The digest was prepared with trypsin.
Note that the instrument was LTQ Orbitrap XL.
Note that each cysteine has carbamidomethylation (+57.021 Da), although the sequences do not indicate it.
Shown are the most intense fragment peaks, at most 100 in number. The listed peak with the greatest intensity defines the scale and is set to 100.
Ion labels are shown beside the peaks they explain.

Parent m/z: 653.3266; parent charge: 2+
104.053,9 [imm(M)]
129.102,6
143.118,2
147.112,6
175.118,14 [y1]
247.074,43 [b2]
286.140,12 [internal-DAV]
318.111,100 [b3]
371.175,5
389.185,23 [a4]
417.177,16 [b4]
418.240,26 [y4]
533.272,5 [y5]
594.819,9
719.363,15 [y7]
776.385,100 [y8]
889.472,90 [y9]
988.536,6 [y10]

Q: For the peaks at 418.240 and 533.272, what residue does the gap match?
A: The step is 115.032; aspartate (D) has residue mass 115.027 and matches it.

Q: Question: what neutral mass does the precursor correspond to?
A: 1304.639 Da, calculated as (m/z − 1.00728) × 2.

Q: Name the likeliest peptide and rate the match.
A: MDAVLGSVDGSVR
Match probability: 99%

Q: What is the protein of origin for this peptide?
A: Cofactor of beta-methylthiolation of ribosomal protein S12 (ycaO, Q88GU7), residues 681 to 693.